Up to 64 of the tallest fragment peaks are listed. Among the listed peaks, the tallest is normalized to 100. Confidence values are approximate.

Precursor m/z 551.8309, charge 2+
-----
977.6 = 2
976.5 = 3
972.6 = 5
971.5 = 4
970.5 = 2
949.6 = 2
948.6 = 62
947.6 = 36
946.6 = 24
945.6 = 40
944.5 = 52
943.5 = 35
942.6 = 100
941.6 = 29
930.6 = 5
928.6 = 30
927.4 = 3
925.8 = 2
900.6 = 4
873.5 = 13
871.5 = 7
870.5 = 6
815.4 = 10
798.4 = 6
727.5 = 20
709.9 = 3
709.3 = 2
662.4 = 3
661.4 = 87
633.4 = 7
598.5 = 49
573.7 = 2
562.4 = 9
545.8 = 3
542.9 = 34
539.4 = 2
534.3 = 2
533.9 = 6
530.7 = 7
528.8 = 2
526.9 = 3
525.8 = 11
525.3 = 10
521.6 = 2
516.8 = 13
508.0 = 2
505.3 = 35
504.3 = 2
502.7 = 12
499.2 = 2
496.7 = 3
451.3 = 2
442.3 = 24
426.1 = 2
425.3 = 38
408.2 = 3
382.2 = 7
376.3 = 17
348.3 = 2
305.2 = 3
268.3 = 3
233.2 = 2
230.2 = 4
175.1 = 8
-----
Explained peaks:
y1	175.1
a1	348.3
b1	376.3
y4-NH3	425.3
y4-NH3 M+1	426.1
y4	442.3
b2	505.3
parent-H2O++	542.9
b3	562.4
y6	598.5
a4	633.4
b4	661.4
b4 M+1	662.4
y7-H2O	709.3
y7	727.5
b6	815.4
a7	900.6
b7	928.6
Best hit: (tmtpro)-AEGVPGLR
Estimated confidence: near certain, 99%
Elemental formula: C42[13C]7H84N12[15N]2O14 | Matched intensity: 41% | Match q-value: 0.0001 | Protein match: Diacylglycerol O-acyltransferase (KY5_7376, A0A291QLP0) | Protein's organism: Streptomyces formicae | Observed mass: 1101.647 Da

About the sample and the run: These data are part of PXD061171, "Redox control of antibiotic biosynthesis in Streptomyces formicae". Source organism: Streptomyces formicae. Sample details: material: whole-cell biomass; medium: SFM agar; time: 5 days growth. The digesting enzyme was trypsin. Measured on Orbitrap Eclipse (CID). Fragment m/z values are accurate only to about 0.5.